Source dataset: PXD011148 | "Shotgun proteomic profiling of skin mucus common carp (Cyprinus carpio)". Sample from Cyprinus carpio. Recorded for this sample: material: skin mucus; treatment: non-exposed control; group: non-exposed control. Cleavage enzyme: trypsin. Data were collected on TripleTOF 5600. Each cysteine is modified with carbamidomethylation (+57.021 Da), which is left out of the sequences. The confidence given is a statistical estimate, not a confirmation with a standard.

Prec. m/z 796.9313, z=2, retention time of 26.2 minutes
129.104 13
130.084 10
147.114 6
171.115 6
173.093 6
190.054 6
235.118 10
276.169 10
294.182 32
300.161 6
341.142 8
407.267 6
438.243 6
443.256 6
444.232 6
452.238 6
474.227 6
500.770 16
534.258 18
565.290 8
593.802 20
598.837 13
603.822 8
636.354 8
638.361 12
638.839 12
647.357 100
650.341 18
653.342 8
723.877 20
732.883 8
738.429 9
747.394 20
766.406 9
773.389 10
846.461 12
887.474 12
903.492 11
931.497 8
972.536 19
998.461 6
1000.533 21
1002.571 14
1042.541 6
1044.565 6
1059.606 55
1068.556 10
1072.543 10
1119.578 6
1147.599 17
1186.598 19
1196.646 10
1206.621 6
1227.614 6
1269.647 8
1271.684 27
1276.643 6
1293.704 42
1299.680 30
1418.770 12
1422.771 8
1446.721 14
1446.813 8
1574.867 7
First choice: VAEPHGVRPENIFK
Assignment confidence: high
Chemical formula: C72H113N21O20; Error: +0.6 ppm; Matched intensity: 66%; Bond coverage: 12 of 13
Marked peaks: 130.084 (y_1-NH3), 147.114 (y_1), 171.115 (b_2), 235.118 (int(PH)), 276.169 (y_2-H2O), 294.182 (y_2), 300.161 (b_3), 407.267 (y_3), 443.256 (y_7-H2O++), 534.258 (b_5), 593.802 (b_11++), 598.837 (y_10++), 638.361 (y_11-H2O++), 638.839 (y_11-NH3++), 647.357 (y_11++), 650.341 (y_5), 723.877 (b_13++), 747.394 (y_6), 846.461 (b_8), 903.492 (y_7), 1002.571 (y_8), 1044.565 (a_10), 1059.606 (y_9), 1072.543 (b_10), 1186.598 (b_11), 1196.646 (y_10), 1271.684 (a_12), 1293.704 (y_11), 1299.680 (b_12), 1422.771 (y_12), 1446.721 (b_13)